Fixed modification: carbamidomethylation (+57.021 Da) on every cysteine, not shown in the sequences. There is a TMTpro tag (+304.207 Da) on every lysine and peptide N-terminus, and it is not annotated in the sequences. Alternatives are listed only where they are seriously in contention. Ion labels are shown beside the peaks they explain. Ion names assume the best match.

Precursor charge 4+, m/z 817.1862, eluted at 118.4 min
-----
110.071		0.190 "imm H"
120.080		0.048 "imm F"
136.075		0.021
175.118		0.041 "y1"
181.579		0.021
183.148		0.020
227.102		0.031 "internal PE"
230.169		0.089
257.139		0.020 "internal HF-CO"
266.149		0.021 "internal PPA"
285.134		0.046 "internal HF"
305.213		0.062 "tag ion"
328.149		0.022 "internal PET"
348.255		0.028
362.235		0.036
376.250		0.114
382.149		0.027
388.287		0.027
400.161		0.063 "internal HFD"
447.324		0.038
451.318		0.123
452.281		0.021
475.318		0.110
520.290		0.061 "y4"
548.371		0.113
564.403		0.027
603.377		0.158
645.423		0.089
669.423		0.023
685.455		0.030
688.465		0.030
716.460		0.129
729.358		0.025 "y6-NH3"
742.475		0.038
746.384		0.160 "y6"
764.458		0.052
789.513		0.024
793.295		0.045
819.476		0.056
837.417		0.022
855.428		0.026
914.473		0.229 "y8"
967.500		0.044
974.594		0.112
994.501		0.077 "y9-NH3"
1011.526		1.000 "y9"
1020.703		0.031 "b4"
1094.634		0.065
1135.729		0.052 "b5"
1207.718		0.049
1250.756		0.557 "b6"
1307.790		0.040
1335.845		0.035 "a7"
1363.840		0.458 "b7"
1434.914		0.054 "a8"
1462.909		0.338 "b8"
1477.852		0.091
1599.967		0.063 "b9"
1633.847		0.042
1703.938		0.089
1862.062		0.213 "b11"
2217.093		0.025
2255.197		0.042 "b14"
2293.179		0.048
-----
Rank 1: KLGIDDLVHFDFMDPPAPETLMR (prob. 99%)
PTMs: only the fixed ones
Chemical formula: C136[13C]14H235N31[15N]4O41S2
Calculated monoisotopic mass: 3264.7172 Da
Share of listed intensity explained: 65%
Neutral mass: 3264.716 Da
Order not shown by the fragments: K1-I4, F10-D11, F12-D14, P16-A17, P18-E19, T20-M22

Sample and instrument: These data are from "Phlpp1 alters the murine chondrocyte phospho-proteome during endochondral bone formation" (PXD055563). Source species: Mus musculus. Sample conditions: material: chondrocytes; extract: total protein (unenriched); fraction: 11. Proteolysis was carried out with trypsin. Instrument: Orbitrap Fusion Lumos.